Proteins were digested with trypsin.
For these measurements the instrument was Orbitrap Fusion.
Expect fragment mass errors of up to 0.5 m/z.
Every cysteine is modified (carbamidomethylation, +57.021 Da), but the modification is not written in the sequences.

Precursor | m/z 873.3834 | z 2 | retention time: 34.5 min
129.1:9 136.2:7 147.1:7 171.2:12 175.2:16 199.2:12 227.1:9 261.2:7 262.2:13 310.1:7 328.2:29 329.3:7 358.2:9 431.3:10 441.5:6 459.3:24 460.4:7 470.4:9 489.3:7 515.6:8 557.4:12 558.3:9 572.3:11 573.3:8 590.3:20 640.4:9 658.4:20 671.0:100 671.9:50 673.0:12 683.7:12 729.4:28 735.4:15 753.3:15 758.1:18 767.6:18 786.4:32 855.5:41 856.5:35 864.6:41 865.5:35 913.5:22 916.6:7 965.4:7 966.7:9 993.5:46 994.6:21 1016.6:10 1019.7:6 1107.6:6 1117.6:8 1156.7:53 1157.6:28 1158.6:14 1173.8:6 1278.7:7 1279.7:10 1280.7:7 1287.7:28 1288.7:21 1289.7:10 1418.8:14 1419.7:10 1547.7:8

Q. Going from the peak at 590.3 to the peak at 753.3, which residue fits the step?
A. Gap of 163.0 observed, consistent with residue mass 163.1 for tyrosine (Y).

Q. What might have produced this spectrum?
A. TPEMMYTYATSAHSR, probability 0.99

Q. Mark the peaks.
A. 175.2 y_1 +R, 262.2 y_2 +S, 470.4 y_4 +AH, 557.4 y_5 +S, 658.4 y_6 +T, 729.4 y_7 +A, 993.5 y_9 +TY, 1156.7 y_10 +Y, 1287.7 y_11 +M, 1418.8 y_12 +M, 1547.7 y_13 +E, 199.2 b_2 +TP, 328.2 b_3 +E, 459.3 b_4 +M, 590.3 b_5 +M, 753.3 b_6 +Y, 786.4 b_14^2, 640.4 y_6-18, 310.1 b_3-18, 572.3 b_5-18, 735.4 b_6-18, 171.2 a_2, 431.3 a_4, 864.6 prec-18^2, 136.2 Imm-Y, 460.4 b_4 isotope, 994.6 y_9 isotope, 1157.6 y_10 isotope, 1288.7 y_11 isotope, 1419.7 y_12 isotope

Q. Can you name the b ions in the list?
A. b2, b3, b4, b5, b6 and b14.

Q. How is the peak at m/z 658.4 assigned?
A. m/z 658.4 represents y_6, namely the last 6 residues (TSAHSR), charge 1+.

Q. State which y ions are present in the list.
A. y1, y2, y4, y5, y6, y7, y9, y10, y11, y12 and y13.

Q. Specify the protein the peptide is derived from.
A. phosphoribosylaminoimidazole carboxylase (At2g37690, O80937), residues 517 to 531; number of other genes with the same peptide: 9.